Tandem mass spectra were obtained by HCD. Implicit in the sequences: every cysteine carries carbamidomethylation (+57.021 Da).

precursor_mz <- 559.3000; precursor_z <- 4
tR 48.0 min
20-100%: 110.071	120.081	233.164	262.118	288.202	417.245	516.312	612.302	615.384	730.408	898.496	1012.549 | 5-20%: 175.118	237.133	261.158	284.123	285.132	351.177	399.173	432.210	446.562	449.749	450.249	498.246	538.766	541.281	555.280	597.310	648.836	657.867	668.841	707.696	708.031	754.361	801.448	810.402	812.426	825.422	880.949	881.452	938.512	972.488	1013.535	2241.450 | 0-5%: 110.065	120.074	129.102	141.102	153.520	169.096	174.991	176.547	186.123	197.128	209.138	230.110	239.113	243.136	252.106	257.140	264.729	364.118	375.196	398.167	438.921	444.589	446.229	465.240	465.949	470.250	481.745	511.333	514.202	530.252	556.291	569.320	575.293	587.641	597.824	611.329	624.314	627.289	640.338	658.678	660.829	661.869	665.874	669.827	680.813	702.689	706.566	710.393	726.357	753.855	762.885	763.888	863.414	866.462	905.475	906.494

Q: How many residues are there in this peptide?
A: Residue count: 19.

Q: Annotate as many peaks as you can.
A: 175.118 y1 | 288.202 y2 | 417.245 y3 | 516.312 y4 | 615.384 y5 | 730.408 y6 | 801.448 y7 | 898.496 y8 | 449.749 y8++ | 1012.549 y9 | 575.293 y10++ | 648.836 y11++ | 762.885 y13++ | 812.426 y14++ | 880.949 y15++ | 587.641 y15+++ | 658.678 y17+++ | 707.696 y18+++ | 261.158 b2 | 375.196 b3 | 611.329 b5 | 710.393 b6 | 938.512 b8 | 668.841 b11++ | 446.229 b11+++ | 810.402 b14++ | 233.164 a2 | 141.102 int(PA-CO) | 169.096 int(PA) | 209.138 int(VH-CO) | 237.133 int(VH) | 252.106 int(HN) | 257.140 int(FH-CO) | 262.118 int(FN) | 284.123 int(PAD) | 285.132 int(FH) | 351.177 int(NVH) | 398.167 int(NPAD) | 399.173 int(FHN) | 498.246 int(FNVH) | 514.202 int(DFHN) | 110.071 imm. H | 120.081 imm. F | 446.562 b11+++ isotope | 450.249 y8++ isotope | 708.031 y18+++ isotope

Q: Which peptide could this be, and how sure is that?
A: IFNVHVIDFHNPADVVEIR (confident)

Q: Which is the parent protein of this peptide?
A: Peptidyl-prolyl cis-trans isomerase FKBP10 (FKBP10, Q96AY3), residues 365 to 383.